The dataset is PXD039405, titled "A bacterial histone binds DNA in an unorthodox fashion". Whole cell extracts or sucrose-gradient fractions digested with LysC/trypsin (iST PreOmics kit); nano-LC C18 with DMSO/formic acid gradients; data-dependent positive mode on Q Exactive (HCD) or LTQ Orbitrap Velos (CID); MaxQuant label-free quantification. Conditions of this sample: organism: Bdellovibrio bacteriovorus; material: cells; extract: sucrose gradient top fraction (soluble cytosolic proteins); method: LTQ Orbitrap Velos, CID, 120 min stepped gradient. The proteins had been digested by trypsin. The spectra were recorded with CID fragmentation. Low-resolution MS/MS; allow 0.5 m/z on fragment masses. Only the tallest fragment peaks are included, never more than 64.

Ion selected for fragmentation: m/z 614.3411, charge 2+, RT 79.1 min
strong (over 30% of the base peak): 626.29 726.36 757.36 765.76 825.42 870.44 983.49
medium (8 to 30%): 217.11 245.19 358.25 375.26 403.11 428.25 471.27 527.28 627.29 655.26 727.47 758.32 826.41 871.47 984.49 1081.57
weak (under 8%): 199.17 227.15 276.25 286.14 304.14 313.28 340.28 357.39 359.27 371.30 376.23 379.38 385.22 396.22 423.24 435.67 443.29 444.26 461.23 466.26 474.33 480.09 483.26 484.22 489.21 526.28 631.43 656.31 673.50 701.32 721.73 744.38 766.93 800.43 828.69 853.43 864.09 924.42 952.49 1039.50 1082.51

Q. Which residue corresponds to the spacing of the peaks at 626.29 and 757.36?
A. With a residue mass of 131.04, methionine (M) matches the gap of 131.07.

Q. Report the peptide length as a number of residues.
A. It contains 11 residues.

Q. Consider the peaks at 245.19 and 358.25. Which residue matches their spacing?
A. The gap equals 113.06 and corresponds to leucine or isoleucine (L/I), which has a residue mass of 113.08.

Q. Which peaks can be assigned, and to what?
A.
- y3, 375.26
- y6, 626.29
- y7, 757.36
- y8, 870.44
- y8^2+, 435.67
- y9, 983.49
- b2, 245.19
- b3, 358.25
- b4, 471.27
- b9, 952.49
- b10, 1081.57
- b2-H2O, 227.15
- b3-H2O, 340.28
- a2, 217.11
- a4, 443.29
- a8, 825.42
- b3 isotope, 359.27
- y6 isotope, 627.29
- y7 isotope, 758.32
- y8 isotope, 871.47
- y9 isotope, 984.49
- b10 isotope, 1082.51

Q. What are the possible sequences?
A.
1) MILLMGGHVEK (fairly confident, 90%)

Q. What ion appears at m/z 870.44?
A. m/z 870.44, ion y8, the last 8 residues (LMGGHVEK), charge 1+.

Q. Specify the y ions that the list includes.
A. y3, y6, y7, y8 and y9.

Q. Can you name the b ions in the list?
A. b2, b3, b4, b9 and b10.